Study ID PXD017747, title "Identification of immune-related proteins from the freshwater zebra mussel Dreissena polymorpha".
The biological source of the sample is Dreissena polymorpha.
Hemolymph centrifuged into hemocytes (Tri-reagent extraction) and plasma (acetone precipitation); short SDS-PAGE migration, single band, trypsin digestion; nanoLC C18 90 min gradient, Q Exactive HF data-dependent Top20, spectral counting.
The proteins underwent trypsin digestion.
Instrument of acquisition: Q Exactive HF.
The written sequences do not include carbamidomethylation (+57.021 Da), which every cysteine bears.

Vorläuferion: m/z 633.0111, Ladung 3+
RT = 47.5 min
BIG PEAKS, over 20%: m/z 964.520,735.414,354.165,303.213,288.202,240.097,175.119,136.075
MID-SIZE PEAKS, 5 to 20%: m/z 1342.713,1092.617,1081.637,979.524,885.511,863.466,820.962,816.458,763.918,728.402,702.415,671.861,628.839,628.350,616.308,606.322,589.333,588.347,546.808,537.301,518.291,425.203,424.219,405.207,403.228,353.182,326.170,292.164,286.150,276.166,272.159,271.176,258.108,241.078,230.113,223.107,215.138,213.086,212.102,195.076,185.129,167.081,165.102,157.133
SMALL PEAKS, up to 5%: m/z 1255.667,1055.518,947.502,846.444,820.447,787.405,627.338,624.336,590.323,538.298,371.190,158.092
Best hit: QEIALSYKTQFGKDLR (confidence 99%)
Mods: none; Formula: C85H137N23O26; Monoisotopic mass: 1896.0105 Da; Matched intensity: 70%; Backbone bonds with an ion: 14 of 15; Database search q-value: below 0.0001; Neutral mass: 1896.011 Da; Order not fixed by the main ion series: G12-K13
Marked peaks:
ion	m/z
y2	288.202
y8	964.520
y1	175.119
b3-NH3	354.165
b2-H2O	240.097
y6	735.414
immonium Y	136.075
y5	588.347
a2	230.113
b2	258.108
y7	863.466
y11++	671.861
internal IA	185.129
b4-H2O	424.219
y9	1092.617
b4-NH3	425.203
internal IA-CO	157.133
internal YK	292.164
b3-H2O	353.182
y13++	763.918
y10++	628.350
y9++	546.808
b2-NH3	241.078
y12++	728.402
y11	1342.713
internal ALS	272.159
b5-H2O	537.301
y3	403.228
y2-NH3	271.176
y1-NH3	158.092
y9-NH3++	538.298
y7-NH3	846.444
y10	1255.667
y15+++	590.323
precursor-NH3+++	627.338
y14++	820.447
y8-NH3	947.502
b6-H2O	624.336
b3	371.190
b7-H2O	787.405